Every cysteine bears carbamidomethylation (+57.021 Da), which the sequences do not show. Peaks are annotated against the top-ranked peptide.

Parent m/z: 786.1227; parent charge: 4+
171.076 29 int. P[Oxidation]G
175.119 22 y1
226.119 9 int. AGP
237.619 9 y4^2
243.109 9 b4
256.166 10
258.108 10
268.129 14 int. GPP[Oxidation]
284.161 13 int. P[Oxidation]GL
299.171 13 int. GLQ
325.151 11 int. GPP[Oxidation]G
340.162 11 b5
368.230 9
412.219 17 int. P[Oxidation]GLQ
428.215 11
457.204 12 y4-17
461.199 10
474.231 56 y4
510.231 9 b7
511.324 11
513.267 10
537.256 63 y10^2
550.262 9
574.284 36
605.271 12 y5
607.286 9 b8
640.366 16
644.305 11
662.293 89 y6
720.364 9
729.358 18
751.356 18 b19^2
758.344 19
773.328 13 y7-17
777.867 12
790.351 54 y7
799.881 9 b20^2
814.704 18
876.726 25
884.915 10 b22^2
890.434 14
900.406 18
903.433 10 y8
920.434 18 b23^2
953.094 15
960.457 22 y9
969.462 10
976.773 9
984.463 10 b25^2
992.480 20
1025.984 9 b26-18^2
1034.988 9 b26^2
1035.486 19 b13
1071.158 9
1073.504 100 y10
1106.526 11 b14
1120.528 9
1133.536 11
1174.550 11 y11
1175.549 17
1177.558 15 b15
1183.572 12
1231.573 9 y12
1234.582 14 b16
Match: GGAGPP[Oxidation]GPEGGKGAAGPP[Oxidation]GPP[Oxidation]GAAGTP[Oxidation]GLQGMP[Oxidation]GER
ID confidence: leaning
Observed mass: 3140.462 Da

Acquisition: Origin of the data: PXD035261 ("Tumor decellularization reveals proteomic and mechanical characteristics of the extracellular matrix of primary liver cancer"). Sampled organism(s): Homo sapiens. Protein cleavage by trypsin. These are HCD spectra acquired on Orbitrap Fusion Lumos.